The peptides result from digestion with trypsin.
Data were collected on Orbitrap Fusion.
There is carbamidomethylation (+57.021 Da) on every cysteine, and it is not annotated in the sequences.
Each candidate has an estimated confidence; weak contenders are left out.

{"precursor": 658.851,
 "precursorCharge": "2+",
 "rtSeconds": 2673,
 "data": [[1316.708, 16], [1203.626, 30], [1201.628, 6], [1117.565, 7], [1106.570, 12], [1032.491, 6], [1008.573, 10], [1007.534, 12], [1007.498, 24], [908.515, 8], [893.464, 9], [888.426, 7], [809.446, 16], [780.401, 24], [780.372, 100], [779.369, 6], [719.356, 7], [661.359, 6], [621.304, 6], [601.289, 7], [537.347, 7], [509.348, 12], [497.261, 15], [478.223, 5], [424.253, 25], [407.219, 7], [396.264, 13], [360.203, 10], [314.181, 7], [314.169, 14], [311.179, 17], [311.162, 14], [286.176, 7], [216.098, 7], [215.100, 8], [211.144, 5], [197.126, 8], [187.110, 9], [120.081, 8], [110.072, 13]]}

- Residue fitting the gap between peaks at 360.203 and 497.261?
  Spacing 137.058 -> histidine (H), residue mass 137.059.

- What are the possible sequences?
    IPVNLPGEHGQR	0.99

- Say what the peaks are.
  immonium H at 110.072 | b2 at 211.144 | y3 at 360.203 | a4 at 396.264 | b4 at 424.253 | y4 at 497.261 | a5 at 509.348 | b5 at 537.347 | y7 at 780.372 | y8 at 893.464 | y9 at 1007.498 | y10 at 1106.570 | y11 at 1203.626 | p at 1316.708

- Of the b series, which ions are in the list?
  b2, b4 and b5.